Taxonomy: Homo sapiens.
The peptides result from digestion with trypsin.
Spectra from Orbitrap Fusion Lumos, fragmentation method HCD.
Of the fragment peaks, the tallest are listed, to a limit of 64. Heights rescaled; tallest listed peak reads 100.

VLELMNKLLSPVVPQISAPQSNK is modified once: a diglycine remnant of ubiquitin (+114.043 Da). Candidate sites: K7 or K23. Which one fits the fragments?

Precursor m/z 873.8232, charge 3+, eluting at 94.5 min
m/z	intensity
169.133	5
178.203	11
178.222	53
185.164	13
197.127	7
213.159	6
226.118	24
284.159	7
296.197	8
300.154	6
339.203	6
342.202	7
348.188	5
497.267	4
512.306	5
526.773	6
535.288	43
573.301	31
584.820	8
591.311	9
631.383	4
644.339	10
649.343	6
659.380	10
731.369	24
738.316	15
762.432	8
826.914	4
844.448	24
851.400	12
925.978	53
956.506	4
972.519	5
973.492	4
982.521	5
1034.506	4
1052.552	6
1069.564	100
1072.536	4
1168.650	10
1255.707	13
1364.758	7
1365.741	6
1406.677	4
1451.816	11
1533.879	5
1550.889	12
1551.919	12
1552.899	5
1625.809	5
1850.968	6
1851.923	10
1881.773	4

Site = K7; peptide = VLELMNK[+114.0429]LLSPVVPQISAPQSNK. Supporting ion data: y10++ at 535.288, y5+ at 573.301 and y10+ at 1069.564. Fit: K7, not K23.

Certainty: 99%
Fragment assignments:
y3+	348.188
y5+	573.301
y6+	644.339
y7+	731.369
y8+	844.448
y9+	972.519
y10+	1069.564
y10++	535.288
y11+	1168.650
y11++	584.820
y13+	1364.758
b2+	213.159
b3+	342.202
b10+	1255.707
b12+	1451.816
b13+	1550.889
y10-NH3+	1052.552
y10-NH3++	526.773
b13-NH3+	1533.879
a2+	185.164
int. PV-CO	169.133
int. PV	197.127
int. PQ	226.118
int. SPV	284.159
int. PVV	296.197
int. PQI	339.203